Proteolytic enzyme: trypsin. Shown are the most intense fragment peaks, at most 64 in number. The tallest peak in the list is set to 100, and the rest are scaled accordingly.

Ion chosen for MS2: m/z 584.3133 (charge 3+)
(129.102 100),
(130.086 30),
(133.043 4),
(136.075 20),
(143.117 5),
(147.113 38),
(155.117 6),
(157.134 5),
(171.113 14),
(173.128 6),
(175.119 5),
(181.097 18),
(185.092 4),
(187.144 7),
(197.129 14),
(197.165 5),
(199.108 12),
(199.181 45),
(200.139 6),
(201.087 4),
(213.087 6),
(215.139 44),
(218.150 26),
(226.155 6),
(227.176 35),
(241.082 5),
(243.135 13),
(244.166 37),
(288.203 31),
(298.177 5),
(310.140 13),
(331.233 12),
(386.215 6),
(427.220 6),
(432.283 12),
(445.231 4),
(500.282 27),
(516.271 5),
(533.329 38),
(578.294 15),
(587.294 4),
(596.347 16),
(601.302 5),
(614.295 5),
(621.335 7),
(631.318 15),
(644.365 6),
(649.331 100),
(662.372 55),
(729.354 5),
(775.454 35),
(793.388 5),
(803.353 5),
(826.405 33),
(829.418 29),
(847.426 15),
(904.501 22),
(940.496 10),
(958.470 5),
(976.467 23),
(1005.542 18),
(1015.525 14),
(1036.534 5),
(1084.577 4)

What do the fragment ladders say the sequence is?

The precursor ion (m/z 584.3133, charge 3+) has a neutral mass of 1749.918 Da.

From a start of water plus a proton (19.018), the y ions read from the C-terminal end:
y1 147.113: +128.095 = K
y2 218.150: +71.037 = A
y3 331.233: +113.083 = L/I
y4 432.283: +101.050 = T
y5 533.329: +101.046 = T
y6 662.372: +129.043 = E
y7 775.454: +113.082 = L/I
y8 904.501: +129.047 = E
y9 1005.542: +101.041 = T
From the final y ion to the full peptide (MH+): 745.38 = residues not identified by this step

b ions: N-terminus first, starting mass one proton (1.007):
b? 578.294: +577.287 = residues not identified by this step
b? 649.331: +71.037 = A
b? 847.426: +198.095 = a gap, perhaps P + T
b? 976.467: +129.041 = E

Across the two ladders, b 649.331 to the complement of y 1005.542: 97.06 = P

Result: [577.287 Da]APTELETTLAK, incomplete where a mass is shown. I and L are not distinguished.

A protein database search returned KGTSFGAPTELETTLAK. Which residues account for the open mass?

The gap of 577.287 is KGTSFG, calculated 577.286.
Total: 1749.915 Da calculated, 1749.918 Da from the precursor.

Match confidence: confident, 99%
Assigned peaks: b(7) 649.331; y(1)-H2O 129.102; y(6) 662.372; int TL 215.139; y(5) 533.329; y(1) 147.113; y(7) 775.454; y(1)-NH3 130.086; b(9)-H2O 829.418; y(2) 218.150; b(10) 976.467; y(8) 904.501; y(9) 1005.542; int PT-H2O 181.097; b(6) 578.294; b(9) 847.426; b(7)-H2O 631.318; int TL-H2O 197.129; int PT-CO 171.113; int EL 243.135; y(4) 432.283; int PT 199.108; y(3) 331.233; int TL-CO 187.144; a(7) 621.335; y(2)-H2O 200.139; y(6)-H2O 644.365; b(8)-NH3 729.354; b(10)-H2O 958.470; y(10)-H2O 1084.577; int LETT 445.231